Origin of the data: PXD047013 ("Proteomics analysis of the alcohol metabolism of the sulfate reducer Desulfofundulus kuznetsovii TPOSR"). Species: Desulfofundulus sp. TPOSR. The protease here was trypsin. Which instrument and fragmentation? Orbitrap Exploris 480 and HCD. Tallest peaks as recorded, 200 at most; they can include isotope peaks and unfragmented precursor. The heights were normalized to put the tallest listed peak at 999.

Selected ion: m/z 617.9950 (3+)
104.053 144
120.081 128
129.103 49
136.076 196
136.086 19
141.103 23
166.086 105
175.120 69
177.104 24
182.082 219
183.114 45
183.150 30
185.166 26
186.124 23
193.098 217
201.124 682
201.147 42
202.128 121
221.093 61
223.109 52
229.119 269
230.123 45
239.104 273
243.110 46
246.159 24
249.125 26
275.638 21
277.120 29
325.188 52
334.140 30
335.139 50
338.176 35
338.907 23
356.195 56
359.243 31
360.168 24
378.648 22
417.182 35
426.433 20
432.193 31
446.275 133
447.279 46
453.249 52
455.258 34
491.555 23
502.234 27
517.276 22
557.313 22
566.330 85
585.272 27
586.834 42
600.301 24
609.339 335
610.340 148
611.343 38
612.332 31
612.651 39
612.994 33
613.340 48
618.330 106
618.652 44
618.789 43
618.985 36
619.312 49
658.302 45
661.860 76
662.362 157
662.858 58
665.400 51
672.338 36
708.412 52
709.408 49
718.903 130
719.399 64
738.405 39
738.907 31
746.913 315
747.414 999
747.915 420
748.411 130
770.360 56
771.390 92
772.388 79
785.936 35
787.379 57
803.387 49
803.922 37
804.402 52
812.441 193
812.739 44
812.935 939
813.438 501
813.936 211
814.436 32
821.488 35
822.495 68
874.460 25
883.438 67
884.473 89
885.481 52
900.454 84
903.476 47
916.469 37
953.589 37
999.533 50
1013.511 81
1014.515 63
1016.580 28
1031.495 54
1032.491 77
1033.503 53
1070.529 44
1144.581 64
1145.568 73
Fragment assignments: y1 +R (175.12), y2 +A (246.16), y3 +I (359.24), y4 +S (446.28), y5 +Y (609.34), y6 +V (708.41), y7 +L (821.49), y11^2+ (661.86), y13^2+ +GI (746.91), y14^2+ +M (812.44), b2 +DL (229.12), b3 +M (360.17), b4 +G (417.18), b8 (916.47), b9 +D (1031.50), b10 +L (1144.58), b14^2+ (803.92), y13-NH3^2+ (738.41), a2 (201.12), prec-NH3^3+ (612.33), immonium M (104.05), immonium Y (136.08), a2 M+1 (202.13), b2 M+1 (230.12), y4 M+1 (447.28), y5 M+1 (610.34), y5 M+2 (611.34), y13-NH3^2+ M+1 (738.91)
Likeliest peptide: DLMGITREDLVYSIAR
Estimated confidence: confident, 99%
Molecular formula: C80H134N22O26S | Calculated mass: 1850.9560 Da | Mass error: +3.8 ppm | Measured neutral mass: 1850.963 Da